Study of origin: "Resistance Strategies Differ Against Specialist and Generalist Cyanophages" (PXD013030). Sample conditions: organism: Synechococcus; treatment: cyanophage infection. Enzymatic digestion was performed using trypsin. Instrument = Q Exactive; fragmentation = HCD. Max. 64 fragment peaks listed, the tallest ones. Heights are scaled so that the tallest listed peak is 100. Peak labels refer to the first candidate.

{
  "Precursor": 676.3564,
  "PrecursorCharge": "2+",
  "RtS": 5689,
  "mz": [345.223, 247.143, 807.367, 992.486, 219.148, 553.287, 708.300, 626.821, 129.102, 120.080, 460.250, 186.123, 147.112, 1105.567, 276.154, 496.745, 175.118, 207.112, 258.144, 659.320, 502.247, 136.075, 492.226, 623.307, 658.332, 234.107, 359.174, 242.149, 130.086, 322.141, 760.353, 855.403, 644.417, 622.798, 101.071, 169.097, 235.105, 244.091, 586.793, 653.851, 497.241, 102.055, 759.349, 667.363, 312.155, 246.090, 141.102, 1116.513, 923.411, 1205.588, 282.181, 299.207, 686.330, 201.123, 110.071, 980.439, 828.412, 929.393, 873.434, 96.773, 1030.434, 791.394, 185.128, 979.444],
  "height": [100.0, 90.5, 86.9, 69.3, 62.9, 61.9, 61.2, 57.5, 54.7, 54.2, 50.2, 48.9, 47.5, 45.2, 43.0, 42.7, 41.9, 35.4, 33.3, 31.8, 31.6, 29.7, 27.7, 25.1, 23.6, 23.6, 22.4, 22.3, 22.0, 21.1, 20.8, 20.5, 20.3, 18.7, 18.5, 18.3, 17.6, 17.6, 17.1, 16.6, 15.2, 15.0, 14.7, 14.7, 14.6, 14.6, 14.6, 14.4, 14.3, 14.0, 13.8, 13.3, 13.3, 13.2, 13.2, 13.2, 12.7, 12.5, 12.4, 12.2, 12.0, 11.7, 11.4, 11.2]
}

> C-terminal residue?
Lysine, symbol K.

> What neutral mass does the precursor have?
Neutral mass = 2 × (m/z − 1.00728) = 1350.698 Da.

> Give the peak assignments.
102.055 E immonium | 120.080 F immonium | 129.102 y1-18 | 130.086 y1-17 | 147.112 y1 | 219.148 a2 | 247.143 b2 | 258.144 y2-18 | 276.154 y2 | 299.207 internal IK(cam) | 492.226 y4 | 496.745 y8^2 | 553.287 y9^2 | 626.821 y10^2 | 644.417 b5 | 708.300 y6 | 807.367 y7 | 992.486 y8 | 1105.567 y9 | 1205.588 b10

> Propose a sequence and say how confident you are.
{"VFIK(cam)VSESEEK": 0.90}

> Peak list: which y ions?
y1, y2, y4, y6, y7, y8, y9 and y10.

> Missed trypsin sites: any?
Count: 0.

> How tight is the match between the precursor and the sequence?
The computed m/z is 676.3588; the error is therefore -3.6 ppm.